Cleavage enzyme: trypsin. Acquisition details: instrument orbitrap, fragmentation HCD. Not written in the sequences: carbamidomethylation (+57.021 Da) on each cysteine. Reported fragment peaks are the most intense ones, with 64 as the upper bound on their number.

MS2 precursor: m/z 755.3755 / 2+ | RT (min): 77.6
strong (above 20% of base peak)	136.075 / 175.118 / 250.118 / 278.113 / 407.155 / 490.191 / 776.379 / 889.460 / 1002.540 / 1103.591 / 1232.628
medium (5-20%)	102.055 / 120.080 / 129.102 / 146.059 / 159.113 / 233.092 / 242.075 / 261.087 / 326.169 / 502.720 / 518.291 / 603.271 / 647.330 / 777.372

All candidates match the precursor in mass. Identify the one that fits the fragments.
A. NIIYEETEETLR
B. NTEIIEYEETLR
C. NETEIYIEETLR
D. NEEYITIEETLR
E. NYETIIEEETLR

Final answer: E, NYETIIEEETLR.

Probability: 99%
What each peak is:
250.118  a2
889.460  y7
278.113  b2
136.075  Imm-Y
1103.591  y9
1232.628  y10
776.379  y6
1002.540  y8
407.155  b3
175.118  y1
490.191  b4-H2O
261.087  b2-NH3
647.330  y5
102.055  Imm-E
518.291  y4
603.271  b5-H2O